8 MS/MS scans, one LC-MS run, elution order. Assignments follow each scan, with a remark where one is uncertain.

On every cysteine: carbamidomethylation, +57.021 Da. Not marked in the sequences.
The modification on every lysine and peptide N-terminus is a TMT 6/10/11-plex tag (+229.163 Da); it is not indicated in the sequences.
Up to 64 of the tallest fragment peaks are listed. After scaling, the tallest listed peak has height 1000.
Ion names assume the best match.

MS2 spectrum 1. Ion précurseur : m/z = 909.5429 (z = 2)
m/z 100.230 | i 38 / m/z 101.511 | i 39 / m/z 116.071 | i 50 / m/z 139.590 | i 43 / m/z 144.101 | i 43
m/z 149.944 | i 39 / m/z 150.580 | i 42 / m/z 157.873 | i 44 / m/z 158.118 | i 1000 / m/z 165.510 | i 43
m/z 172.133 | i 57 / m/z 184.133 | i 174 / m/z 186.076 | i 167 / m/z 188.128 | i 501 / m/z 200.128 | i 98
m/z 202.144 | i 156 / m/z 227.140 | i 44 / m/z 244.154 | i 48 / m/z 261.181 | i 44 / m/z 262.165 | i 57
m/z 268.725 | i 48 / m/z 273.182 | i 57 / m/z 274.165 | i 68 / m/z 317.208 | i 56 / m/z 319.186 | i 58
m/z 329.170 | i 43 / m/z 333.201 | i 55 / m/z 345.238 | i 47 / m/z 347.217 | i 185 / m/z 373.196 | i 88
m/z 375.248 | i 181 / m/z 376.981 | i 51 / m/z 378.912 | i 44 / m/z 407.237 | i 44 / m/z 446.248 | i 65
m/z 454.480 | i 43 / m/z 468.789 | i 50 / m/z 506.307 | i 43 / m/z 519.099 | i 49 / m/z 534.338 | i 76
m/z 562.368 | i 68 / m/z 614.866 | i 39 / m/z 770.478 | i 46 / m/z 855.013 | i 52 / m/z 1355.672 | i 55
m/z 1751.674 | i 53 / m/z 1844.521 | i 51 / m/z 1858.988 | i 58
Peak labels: none
Best hit: no confident match

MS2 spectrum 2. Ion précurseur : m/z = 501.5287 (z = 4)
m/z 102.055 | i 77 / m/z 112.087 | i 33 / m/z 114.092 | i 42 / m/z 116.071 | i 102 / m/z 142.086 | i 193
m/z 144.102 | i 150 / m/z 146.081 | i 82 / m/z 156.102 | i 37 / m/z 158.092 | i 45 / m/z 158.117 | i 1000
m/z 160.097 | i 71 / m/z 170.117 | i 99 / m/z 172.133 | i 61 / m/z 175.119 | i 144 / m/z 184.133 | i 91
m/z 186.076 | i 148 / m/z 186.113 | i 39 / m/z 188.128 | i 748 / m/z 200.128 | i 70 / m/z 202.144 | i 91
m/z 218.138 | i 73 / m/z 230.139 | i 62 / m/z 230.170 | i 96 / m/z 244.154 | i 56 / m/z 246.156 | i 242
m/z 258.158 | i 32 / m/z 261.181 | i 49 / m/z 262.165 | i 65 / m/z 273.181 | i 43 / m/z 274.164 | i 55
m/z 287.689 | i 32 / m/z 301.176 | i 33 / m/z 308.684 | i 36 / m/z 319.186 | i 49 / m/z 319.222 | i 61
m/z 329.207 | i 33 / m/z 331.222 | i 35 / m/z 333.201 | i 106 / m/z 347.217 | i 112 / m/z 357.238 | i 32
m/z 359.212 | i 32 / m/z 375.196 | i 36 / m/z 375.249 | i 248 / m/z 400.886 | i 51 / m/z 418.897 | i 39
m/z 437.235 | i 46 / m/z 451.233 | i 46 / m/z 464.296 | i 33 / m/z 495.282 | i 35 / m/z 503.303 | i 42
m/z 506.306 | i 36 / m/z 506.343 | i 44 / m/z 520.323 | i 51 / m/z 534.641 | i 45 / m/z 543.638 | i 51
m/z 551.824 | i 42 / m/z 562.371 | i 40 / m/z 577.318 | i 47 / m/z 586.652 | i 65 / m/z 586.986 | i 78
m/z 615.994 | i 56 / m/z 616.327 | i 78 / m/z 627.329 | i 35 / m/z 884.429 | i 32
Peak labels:
175.119  y1+ +R
246.156  y2+ +A
375.196  y3+ +E
495.282  y6++ +QKE
551.824  y7++ +L
359.212  b1+ +E
258.158  b2++ +R
451.233  b5++ +EQE
543.638  b9+++
586.652  b10+++ +E
158.092  y1-NH3+
627.329  b3-NH3+
884.429  b5-NH3+
102.055  immonium E
112.087  immonium R-NH3
230.170  cleaved tag
586.986  b10+++ 13C
Best hit: EREQELQKEEAR
Assignment confidence: good
Modifications: only the fixed ones | Error: +0.4 ppm | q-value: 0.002 | From protein: Spectrin alpha chain, erythrocytic 1 (Spta1, P08032) | Position in protein: 2136-2147

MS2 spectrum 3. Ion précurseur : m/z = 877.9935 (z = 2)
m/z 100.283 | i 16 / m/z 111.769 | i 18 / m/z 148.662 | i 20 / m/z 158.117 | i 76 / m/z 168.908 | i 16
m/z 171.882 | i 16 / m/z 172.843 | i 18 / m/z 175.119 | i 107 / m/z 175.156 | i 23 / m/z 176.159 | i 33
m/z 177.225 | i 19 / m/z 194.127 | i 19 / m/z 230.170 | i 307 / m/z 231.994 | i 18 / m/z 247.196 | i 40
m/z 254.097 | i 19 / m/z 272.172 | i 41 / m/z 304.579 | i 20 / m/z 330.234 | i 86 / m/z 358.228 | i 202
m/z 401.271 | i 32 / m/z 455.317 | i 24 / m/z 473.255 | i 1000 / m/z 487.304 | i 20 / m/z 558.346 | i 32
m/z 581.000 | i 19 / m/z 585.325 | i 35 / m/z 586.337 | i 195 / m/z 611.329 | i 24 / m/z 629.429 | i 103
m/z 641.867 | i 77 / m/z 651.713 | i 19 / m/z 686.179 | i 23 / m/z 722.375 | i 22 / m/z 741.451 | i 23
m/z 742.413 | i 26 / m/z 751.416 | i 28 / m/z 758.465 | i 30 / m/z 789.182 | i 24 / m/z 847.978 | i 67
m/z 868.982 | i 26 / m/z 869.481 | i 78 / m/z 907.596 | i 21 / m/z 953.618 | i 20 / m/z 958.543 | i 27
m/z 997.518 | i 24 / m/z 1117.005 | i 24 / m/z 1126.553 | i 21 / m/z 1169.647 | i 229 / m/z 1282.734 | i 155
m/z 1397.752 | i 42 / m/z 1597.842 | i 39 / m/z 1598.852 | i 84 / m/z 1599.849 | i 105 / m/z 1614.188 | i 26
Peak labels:
175.119  y1+ +R
272.172  y2+ +P
629.429  y3+ +K
758.465  y4+ +E
958.543  y6+ +AE
1169.647  y8+ +PN
585.325  y8++
1282.734  y9+ +L
641.867  y9++
1397.752  y10+ +D
358.228  b1+ +Q
473.255  b2+ +D
586.337  b3+ +L
997.518  b7+
1126.553  b8+ +E
742.413  b9++ +K
741.451  y4-NH3+
330.234  a1+
558.346  a3+
868.982  precursor-H2O++
869.481  precursor-NH3++
455.317  internal KP
487.304  internal EK
230.170  cleaved tag
Best hit: QDLPNAEEKPR
Assignment confidence: firm
Modifications: only the fixed ones | Error: -0.2 ppm | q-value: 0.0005 | From protein: Heat shock protein 105 kDa (Hsph1, Q61699) | Position in protein: 186-196

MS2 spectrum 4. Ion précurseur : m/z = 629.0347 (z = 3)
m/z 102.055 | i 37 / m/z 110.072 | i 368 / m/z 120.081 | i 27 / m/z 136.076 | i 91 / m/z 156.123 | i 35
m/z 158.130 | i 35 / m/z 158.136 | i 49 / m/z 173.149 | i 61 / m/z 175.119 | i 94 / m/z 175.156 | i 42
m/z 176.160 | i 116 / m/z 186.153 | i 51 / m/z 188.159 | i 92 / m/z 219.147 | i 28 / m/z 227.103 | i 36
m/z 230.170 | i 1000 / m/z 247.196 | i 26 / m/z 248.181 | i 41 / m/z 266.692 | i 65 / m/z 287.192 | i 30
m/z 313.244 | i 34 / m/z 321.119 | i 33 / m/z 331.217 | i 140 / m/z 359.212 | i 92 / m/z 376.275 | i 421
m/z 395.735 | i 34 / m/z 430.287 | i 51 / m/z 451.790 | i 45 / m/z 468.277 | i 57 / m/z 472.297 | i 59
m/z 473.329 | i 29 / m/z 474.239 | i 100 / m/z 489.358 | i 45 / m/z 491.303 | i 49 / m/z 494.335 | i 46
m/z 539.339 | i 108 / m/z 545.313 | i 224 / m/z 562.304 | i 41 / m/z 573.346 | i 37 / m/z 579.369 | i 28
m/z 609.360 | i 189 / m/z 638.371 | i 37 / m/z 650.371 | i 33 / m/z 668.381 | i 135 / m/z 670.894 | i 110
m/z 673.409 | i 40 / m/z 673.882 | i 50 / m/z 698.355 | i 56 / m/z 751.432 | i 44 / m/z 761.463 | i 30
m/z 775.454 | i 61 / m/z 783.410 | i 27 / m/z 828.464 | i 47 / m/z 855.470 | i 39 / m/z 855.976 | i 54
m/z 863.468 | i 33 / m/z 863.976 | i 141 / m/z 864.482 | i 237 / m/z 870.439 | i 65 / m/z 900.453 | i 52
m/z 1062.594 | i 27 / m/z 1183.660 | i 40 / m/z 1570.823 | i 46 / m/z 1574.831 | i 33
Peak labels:
376.275  y1+ +K
539.339  y2+ +Y
668.381  y3+ +E
783.410  y4+ +D
870.439  y5+ +S
670.894  y7++ +KL
331.217  b1+ +T
430.287  b2+ +V
545.313  b3+ +D
451.790  b4++ +K
609.360  b7++ +LSD
673.882  b8++ +E
650.371  y3-H2O+
673.409  internal DKLS
102.055  immonium E
136.076  immonium Y
230.170  cleaved tag
Best hit: TVDKLSDEYK
Assignment confidence: firm
Modifications: only the fixed ones | Error: +0.5 ppm | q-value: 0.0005 | From protein: CCAAT/enhancer-binding protein beta (Cebpb, P28033) | Position in protein: 217-226

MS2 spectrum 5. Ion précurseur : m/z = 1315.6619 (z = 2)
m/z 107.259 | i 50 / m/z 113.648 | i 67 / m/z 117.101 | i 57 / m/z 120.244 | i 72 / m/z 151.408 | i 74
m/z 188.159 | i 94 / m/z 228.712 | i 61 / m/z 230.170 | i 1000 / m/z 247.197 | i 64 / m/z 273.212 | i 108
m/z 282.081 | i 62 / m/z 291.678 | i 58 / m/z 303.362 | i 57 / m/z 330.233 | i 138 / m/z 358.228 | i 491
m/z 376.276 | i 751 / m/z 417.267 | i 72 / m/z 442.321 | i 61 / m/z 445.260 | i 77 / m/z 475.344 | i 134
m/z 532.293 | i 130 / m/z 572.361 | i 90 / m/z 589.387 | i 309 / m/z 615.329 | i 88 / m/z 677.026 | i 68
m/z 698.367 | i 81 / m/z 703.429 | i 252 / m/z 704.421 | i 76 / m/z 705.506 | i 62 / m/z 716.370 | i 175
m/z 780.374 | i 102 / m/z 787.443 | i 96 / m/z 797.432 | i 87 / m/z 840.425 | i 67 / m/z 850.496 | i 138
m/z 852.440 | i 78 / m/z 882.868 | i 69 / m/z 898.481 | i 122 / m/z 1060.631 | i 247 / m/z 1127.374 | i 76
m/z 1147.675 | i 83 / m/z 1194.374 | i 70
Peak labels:
376.276  y1+ +K
475.344  y2+ +V
589.387  y3+ +N
703.429  y4+ +N
850.496  y5+ +F
1060.631  y7+ +PL
1147.675  y8+ +S
358.228  b1+ +Q
445.260  b2+ +S
532.293  b3+ +S
780.374  b5+ +M(ox)T
572.361  y3-NH3+
615.329  b4-CH4SO+
330.233  a1+
417.267  a2+
230.170  cleaved tag
Best hit: QSSM(ox)TVM(ox)EAQESPLFNNVK
Assignment confidence: firm
Modifications: oxidation on M4 and oxidation on M7 | Error: -1.6 ppm | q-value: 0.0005 | From protein: Vacuolar protein-sorting-associated protein 25 (Vps25, Q9CQ80) | Position in protein: 46-64

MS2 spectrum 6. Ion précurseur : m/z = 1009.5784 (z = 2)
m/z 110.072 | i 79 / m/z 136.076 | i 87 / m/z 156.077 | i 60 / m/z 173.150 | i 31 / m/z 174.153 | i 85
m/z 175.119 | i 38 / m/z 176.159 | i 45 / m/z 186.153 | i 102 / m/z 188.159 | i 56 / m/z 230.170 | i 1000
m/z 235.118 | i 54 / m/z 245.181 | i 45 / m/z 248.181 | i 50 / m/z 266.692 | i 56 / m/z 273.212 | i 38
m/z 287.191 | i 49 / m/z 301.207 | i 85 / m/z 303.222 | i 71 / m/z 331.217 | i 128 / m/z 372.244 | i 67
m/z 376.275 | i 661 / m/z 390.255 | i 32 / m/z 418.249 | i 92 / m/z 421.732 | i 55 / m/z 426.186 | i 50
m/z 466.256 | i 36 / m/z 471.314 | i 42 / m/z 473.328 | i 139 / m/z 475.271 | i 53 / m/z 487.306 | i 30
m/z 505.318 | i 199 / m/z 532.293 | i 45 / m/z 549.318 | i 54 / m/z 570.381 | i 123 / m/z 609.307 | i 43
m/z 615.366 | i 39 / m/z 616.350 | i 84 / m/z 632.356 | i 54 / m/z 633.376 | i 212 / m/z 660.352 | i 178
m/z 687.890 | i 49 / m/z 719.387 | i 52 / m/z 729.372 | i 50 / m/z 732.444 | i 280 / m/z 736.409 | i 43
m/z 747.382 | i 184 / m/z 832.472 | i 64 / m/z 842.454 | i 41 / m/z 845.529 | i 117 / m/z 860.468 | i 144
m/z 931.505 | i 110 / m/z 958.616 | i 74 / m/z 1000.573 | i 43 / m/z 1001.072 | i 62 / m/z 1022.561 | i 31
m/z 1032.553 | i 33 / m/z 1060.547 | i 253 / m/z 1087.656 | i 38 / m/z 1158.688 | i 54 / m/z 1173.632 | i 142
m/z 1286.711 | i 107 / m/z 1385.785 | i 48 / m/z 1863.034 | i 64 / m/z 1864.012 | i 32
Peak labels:
376.275  y1+ +K
505.318  y2+ +E
633.376  y3+ +Q
732.444  y4+ +V
845.529  y5+ +I
958.616  y6+ +L
1087.656  y7+ +E
1158.688  y8+ +A
331.217  b1+ +T
418.249  b2+ +S
475.271  b3+ +G
532.293  b4+ +G
660.352  b5+ +Q
747.382  b6+ +S
860.468  b7+ +L
931.505  b8+ +A
1060.547  b9+ +E
1173.632  b10+ +L
1286.711  b11+ +I
1385.785  b12+ +V
487.306  y2-H2O+
615.366  y3-H2O+
616.350  y3-NH3+
729.372  b6-H2O+
842.454  b7-H2O+
303.222  a1+
390.255  a2+
632.356  a5+
719.387  a6+
832.472  a7+
1032.553  a9+
1000.573  precursor-H2O++
1001.072  precursor-NH3++
230.170  cleaved tag
Best hit: TSGGQSLAELIVQEK
Assignment confidence: firm
Modifications: only the fixed ones | Error: -1.9 ppm | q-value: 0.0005 | From protein: Myosin-binding protein C, cardiac-type (Mybpc3, O70468) | Position in protein: 525-539

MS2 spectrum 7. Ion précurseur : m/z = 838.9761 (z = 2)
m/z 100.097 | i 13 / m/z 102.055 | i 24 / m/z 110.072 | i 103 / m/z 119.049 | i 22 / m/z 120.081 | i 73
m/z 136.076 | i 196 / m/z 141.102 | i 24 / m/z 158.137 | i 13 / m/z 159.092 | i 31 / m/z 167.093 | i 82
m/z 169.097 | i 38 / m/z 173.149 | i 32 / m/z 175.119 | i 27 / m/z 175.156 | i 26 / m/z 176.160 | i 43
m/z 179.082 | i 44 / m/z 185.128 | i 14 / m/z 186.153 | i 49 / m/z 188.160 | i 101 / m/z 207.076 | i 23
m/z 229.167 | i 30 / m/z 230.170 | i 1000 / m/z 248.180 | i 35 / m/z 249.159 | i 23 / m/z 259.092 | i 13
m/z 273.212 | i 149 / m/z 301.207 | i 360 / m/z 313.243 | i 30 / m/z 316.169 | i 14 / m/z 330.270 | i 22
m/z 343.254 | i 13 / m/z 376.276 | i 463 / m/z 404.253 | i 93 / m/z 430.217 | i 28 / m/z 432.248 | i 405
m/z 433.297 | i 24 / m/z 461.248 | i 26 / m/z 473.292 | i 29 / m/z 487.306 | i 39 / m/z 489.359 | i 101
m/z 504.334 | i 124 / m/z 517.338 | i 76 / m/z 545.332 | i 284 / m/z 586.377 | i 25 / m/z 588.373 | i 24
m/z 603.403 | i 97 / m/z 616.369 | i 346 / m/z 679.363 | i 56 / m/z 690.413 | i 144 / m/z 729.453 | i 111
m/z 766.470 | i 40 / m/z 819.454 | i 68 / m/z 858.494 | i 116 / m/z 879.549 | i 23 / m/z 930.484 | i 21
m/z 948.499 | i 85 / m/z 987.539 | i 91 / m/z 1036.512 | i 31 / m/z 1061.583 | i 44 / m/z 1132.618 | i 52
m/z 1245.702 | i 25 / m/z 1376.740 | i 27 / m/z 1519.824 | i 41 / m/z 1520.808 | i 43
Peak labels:
376.276  y1+ +K
504.334  y2+ +Q
690.413  y3+ +W
819.454  y4+ +E
948.499  y5+ +E
1061.583  y6+ +I
1132.618  y7+ +A
1245.702  y8+ +L
1376.740  y9+ +M
301.207  b1+ +A
432.248  b2+ +M
545.332  b3+ +L
616.369  b4+ +A
729.453  b5+ +I
858.494  b6+ +E
987.539  b7+ +E
487.306  y2-NH3+
930.484  y5-H2O+
273.212  a1+
404.253  a2+
517.338  a3+
588.373  a4+
185.128  internal LA
259.092  internal EE
316.169  internal MLA
102.055  immonium E
159.092  immonium W
230.170  cleaved tag
Best hit: AMLAIEEWQK
Assignment confidence: firm
Modifications: only the fixed ones | Error: +0.2 ppm | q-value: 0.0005 | From protein: EH domain-binding protein 1-like protein 1 (Ehbp1l1, Q99MS7) | Position in protein: 1640-1649

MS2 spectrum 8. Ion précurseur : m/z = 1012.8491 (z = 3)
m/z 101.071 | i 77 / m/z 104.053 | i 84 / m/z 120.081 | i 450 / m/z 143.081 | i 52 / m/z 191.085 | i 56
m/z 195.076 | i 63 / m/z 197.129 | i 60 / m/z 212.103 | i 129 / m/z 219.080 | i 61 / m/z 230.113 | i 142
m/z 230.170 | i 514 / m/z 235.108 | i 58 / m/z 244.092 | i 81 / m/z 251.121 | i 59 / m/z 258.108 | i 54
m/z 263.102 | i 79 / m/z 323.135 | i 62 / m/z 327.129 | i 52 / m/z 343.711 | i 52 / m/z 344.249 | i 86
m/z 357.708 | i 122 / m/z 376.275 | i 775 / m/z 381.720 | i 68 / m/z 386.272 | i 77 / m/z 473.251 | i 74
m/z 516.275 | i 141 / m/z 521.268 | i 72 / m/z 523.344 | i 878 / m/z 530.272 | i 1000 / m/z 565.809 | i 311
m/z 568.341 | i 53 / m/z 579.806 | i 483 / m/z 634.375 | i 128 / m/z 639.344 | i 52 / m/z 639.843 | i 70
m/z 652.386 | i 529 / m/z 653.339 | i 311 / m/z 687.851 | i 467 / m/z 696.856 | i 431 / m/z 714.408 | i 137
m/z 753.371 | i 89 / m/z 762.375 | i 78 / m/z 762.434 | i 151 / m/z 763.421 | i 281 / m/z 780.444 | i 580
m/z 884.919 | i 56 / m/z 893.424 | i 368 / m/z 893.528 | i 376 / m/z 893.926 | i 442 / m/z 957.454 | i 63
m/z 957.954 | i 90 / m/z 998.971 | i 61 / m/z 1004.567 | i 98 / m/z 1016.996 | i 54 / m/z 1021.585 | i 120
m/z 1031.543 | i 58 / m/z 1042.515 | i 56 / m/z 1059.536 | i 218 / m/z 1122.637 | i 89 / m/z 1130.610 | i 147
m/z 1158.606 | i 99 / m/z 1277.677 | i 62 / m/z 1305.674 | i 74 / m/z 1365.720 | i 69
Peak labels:
376.275  y1+ +K
523.344  y2+ +F
652.386  y3+ +E
780.444  y4+ +Q
893.528  y5+ +I
1021.585  y6+ +Q
1122.637  y7+ +T
1365.720  y9+ +DQ
386.272  b1+ +R
714.408  b5+
357.708  b5++
473.251  b8++ +GSS
1059.536  b9+ +N
530.272  b9++
1158.606  b10+ +V
579.806  b10++
1305.674  b11+ +F
653.339  b11++
696.856  b12++ +S
762.375  b13++ +M
893.424  b15++ +FD
957.454  b16++ +Q
634.375  y3-H2O+
762.434  y4-H2O+
763.421  y4-NH3+
381.720  y4-H2O++
1004.567  y6-NH3+
568.341  b4-NH3+
1042.515  b9-NH3+
521.268  b9-H2O++
687.851  b12-H2O++
753.371  b13-H2O++
998.971  b17-H2O++
1031.543  a9+
1130.610  a10+
1277.677  a11+
191.085  internal SM-CO
212.103  internal QT-H2O
219.080  internal SM
230.113  internal QT
235.108  internal FS
244.092  internal DQ
258.108  internal QE
263.102  internal FD
101.071  immonium Q
104.053  immonium M
120.081  immonium F
230.170  cleaved tag
893.926  b15++ 13C
957.954  b16++ 13C
Best hit: RAGAEGSSNVFSMFDQTQIQEFK selected as M+1
Assignment confidence: good
Modifications: only the fixed ones

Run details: The sample was obtained from Mus musculus. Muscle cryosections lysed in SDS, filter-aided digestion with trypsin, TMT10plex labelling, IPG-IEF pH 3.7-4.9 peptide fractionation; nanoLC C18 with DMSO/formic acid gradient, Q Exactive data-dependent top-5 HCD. Sample details: strain: C57BL/6 background; material: tibialis anterior muscle; health: mixed: healthy and Duchenne muscular dystrophy models; multiplexed genotypes: wild type, mdx, mdx52 (3 mice each); fraction: IEF fraction 57. Proteolysis was carried out with trypsin. Acquisition: HCD on Q Exactive.